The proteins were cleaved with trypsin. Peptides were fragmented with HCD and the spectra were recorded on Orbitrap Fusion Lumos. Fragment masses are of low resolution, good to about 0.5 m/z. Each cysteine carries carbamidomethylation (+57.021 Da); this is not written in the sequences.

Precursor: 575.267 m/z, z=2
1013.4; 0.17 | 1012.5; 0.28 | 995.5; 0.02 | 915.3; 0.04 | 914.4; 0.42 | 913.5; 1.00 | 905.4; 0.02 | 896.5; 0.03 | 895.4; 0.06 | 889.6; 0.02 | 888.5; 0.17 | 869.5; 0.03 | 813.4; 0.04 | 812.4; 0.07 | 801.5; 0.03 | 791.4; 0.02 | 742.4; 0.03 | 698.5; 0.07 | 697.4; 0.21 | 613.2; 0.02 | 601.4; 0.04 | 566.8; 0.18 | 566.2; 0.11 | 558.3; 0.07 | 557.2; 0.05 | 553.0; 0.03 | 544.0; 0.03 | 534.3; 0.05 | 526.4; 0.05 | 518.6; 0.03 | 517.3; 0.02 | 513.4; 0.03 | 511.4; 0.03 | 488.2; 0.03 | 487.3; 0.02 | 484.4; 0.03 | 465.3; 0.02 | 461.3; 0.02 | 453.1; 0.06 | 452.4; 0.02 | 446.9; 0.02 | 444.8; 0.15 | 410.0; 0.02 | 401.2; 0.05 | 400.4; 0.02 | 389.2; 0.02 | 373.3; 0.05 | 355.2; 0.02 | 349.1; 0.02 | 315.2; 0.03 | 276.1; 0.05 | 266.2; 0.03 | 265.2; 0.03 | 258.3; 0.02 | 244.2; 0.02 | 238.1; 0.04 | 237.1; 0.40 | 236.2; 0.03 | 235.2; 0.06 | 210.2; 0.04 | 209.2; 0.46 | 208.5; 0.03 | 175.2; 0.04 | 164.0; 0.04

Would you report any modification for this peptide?
Nope.

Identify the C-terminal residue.
It is arginine (R).

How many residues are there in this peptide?
The peptide is 10 residues long.

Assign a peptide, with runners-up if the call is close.
HVTDYSNASR
ID confidence: 0.99

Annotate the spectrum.
y1 175.2, a2 209.2, b2 237.1, y2-H2O 244.2, y3-H2O 315.2, b8 2+ 444.8, y5-NH3 517.3, y5 534.3, precursor-H2O 2+ 566.2, y6 697.4, y6 isotope 698.5, y7 812.4, y7 isotope 813.4, b8 888.5, b8 isotope 889.6, y8-H2O 895.4, y8 913.5, y8 isotope 914.4, y9-NH3 995.5, y9 1012.5, y9 isotope 1013.4

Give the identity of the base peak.
Peak at m/z 913.5, assigned y8: the last 8 residues (TDYSNASR), charge 1+.

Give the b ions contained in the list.
b2 and b8.

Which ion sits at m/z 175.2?
The ion y1 accounts for m/z 175.2: the last residue (R), charge 1+.

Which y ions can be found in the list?
y1, y5, y6, y7, y8 and y9.